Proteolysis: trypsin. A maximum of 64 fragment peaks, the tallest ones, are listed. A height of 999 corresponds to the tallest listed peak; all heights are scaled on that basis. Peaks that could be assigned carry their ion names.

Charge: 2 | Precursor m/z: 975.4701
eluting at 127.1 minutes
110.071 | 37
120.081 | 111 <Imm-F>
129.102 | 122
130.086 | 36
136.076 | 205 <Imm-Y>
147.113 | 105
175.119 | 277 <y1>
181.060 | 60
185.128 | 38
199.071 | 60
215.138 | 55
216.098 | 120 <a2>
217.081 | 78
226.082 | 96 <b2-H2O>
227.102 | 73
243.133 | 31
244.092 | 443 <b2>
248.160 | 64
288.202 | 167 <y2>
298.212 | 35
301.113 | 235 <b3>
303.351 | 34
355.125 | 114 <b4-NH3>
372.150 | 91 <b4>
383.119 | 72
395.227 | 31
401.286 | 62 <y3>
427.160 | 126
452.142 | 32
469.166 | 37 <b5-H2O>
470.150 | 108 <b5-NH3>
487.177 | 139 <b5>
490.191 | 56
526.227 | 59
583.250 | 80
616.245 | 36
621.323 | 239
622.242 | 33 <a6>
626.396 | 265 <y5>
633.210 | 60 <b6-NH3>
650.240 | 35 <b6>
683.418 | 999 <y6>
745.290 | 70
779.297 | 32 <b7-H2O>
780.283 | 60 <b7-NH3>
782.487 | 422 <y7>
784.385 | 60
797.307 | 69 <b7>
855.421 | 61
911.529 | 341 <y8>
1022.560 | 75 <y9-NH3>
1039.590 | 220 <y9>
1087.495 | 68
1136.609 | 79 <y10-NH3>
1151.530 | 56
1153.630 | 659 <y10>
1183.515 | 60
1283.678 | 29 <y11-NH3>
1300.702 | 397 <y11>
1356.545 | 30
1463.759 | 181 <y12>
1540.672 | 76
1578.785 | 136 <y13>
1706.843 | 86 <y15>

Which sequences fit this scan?
NEGADYFNQEVGPQILR, 99%

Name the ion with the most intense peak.
The signal at m/z 683.418 corresponds to y6, namely the last 6 residues (GPQILR), charge 1+.

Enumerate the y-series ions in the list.
y1, y2, y3, y5, y6, y7, y8, y9, y10, y11, y12, y13 and y15.

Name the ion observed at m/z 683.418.
m/z 683.418 is identified as y6, representing the last 6 residues (GPQILR), charge 1+.